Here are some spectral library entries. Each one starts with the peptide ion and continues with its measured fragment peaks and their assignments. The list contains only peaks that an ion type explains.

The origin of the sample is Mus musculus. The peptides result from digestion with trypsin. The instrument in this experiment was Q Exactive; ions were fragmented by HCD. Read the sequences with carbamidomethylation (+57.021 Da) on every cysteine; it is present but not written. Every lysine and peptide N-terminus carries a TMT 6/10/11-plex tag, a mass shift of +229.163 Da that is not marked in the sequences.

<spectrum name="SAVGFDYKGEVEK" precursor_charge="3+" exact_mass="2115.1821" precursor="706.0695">
<mz>120.081 136.076 230.170 289.207 317.202 360.245 370.230 376.276 388.240 459.313 487.309 505.319 544.331 574.359 604.388 655.890 663.405 663.876 691.397 700.399 713.404 733.432 756.911 790.451 806.425 815.448 864.980 870.969 969.487</mz>
<RelativeIntensity>3 5 100 8 24 11 3 32 32 8 24 13 11 5 16 49 4 3 6 4 3 4 8 19 38 8 4 4 3</RelativeIntensity>
<annotation>"Imm-F" "Imm-Y" "intact tag" "a1+" "b1+" "a2+" "b2-H2O+" "y1+" "b2+" "a3+" "b3+" "y2+" "b4+" "y6++" "y3+" "y7++" "a5+" "b8++" "b5+" "parent-NH3+++" "y8++" "y4+" "b10++" "y5+" "b6+" "y10++" "y11++" "b12++" "b7+"</annotation>
</spectrum>
Confidence: very high, 99%

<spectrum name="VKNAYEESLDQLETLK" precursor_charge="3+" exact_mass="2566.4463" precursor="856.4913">
<mz>101.072 102.055 136.076 173.129 197.129 201.124 215.139 230.170 244.093 301.244 329.239 343.752 357.177 376.276 400.774 436.292 489.360 517.825 582.345 590.408 646.867 681.377 686.499 690.382 701.440 719.451 737.923 746.924 747.426 795.431 800.541 804.438 832.536 868.468 871.578 943.570 960.594 1034.641 1075.622 1163.685 1292.725 1379.758</mz>
<RelativeIntensity>4 4 7 6 4 6 4 100 10 9 9 7 4 98 16 24 46 24 51 58 55 31 5 46 14 47 11 7 8 7 6 64 23 21 8 14 9 6 9 8 5 4</RelativeIntensity>
<annotation>"Imm-Q" "Imm-E" "Imm-Y" "SL-CO internal" "TL-H2O internal" "SL internal" "TL internal" "intact tag" "DQ internal" "a1+" "b1+" "b2++" "LDQ internal" "y1+" "b3++" "b4++" "y2+" "b5++" "b6++" "y3+" "b7++" "b8-H2O++" "b2+" "b8++" "y4-H2O+" "y4+" "b9-H2O++" "b9++" "b9++ iso1" "b10-H2O++" "b3+" "b10++" "y5+" "b11++" "b4+" "y6-NH3+" "y6+" "b5+" "y7+" "b6+" "b7+" "b8+"</annotation>
</spectrum>
Confidence: very high, 99%